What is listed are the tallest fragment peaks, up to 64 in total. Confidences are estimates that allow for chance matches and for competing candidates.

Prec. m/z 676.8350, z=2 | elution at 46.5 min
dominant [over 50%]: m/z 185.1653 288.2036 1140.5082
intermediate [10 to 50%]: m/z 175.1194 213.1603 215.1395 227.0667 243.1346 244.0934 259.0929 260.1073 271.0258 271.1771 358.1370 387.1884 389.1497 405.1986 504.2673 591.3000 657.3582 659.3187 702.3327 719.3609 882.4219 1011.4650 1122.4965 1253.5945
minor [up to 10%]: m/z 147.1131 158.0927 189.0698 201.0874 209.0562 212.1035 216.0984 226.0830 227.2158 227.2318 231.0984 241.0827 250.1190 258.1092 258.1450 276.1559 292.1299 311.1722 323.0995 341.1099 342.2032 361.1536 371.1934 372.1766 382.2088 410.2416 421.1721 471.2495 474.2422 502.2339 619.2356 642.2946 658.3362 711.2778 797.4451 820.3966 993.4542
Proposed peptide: VLEEYQSVEEK 0.99
Formula: C59H93N13O23
Calculated monoisotopic mass: 1351.6507 Da
Mass error: +3.5 ppm
Explained intensity: 55%
Cleavages seen: 10 of 10
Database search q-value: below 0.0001
Taxon: Danio rerio
Observed mass: 1351.655 Da
Stretches of unproven order: none
Assigned peaks:
  147.11 y1 +K
  276.16 y2 +E
  405.20 y3 +E
  504.27 y4 +V
  591.30 y5 +S
  719.36 y6 +Q
  882.42 y7 +Y
  1011.47 y8 +E
  1140.51 y9 +E
  1253.59 y10 +L
  213.16 b2 +VL
  342.20 b3 +E
  471.25 b4 +E
  258.15 y2-H2O
  387.19 y3-H2O
  702.33 y6-NH3
  993.45 y8-H2O
  1122.50 y9-H2O
  185.17 a2
  215.14 internal LE-CO
  216.10 internal QS
  231.10 internal EE-CO
  241.08 internal EE-H2O
  243.13 internal LE
  259.09 internal EE
  292.13 internal YQ
  372.18 internal LEE
  421.17 internal EYQ

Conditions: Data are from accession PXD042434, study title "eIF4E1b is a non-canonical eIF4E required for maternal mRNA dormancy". Species sampled: Danio rerio. The study asks how the germline-specific cap-binding protein eIF4E1b stores and represses maternal mRNAs in zebrafish. Interaction partners were identified by anti-GFP immunoprecipitation with mass spectrometry from oocytes and embryos expressing GFP-tagged eIF4E1b or eIF4E1c, with wild-type lysates as bead controls. TMT proteomics of embryo stages and proteomics of mutant gonads were also performed. enzyme=trypsin. Fragmentation technique: HCD.